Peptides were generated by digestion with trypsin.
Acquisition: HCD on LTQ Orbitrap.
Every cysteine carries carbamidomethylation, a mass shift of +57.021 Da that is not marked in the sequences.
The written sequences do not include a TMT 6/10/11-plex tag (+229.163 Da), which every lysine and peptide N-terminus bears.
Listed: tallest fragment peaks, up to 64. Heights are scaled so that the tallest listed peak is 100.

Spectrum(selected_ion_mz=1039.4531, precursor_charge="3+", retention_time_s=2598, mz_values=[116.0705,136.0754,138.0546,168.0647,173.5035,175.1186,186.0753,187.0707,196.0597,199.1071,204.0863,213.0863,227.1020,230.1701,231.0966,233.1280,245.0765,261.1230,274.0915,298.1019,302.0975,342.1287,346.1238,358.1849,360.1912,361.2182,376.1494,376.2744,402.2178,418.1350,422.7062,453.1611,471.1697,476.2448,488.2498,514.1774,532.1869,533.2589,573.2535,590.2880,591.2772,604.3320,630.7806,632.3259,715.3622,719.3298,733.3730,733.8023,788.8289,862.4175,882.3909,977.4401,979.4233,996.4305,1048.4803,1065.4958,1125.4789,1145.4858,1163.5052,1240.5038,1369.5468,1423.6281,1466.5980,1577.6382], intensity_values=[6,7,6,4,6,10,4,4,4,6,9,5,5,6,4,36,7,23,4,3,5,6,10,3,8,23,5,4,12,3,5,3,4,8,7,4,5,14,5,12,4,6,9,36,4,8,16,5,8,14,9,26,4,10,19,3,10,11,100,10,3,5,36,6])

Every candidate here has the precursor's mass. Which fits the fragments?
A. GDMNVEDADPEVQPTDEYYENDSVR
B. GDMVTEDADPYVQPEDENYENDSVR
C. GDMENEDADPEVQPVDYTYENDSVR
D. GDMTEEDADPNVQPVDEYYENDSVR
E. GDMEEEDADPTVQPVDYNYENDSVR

Answer: B
Match counts for b and y ions: 8 for A, 21 for B, 8 for C, 8 for D and 10 for E.

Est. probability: 99%
Assignments:
- b(9)+, 1163.51
- y(12)+, 1466.60
- b(4)+, 632.33
- int PY-CO, 233.13
- b(7)+, 977.44
- y(3)+, 361.22
- int PY, 261.12
- b(8)+, 1048.48
- b(5)+, 733.37
- b(3)+, 533.26
- b(6)+, 862.42
- y(5)+, 590.29
- b(2)+, 402.22
- b(9)-H2O+, 1145.49
- y(10)+, 1240.50
- y(8)+, 996.43
- y(9)+, 1125.48
- y(1)+, 175.12
- int TED, 346.12
- y(7)+, 882.39
- y(4)+, 476.24
- int PYV, 360.19
- y(6)+, 719.33
- y(13)-H2O++, 788.83
- imm Y, 136.08
- int PYVQ, 488.25
- int ED, 245.08
- y(13)-NH3+, 1577.64
- whole tag, 230.17
- int PE-CO, 199.11
- a(4)+, 604.33
- int PED, 342.13
- int DAD, 302.10
- b(11)+, 1423.63
- int PE, 227.10
- int DPY, 376.15
- int DP, 213.09
- y(12)++, 733.80
- int TE, 231.10
- b(5)-H2O+, 715.36
- int DA, 187.07
- int PEDE, 471.17
- y(11)+, 1369.55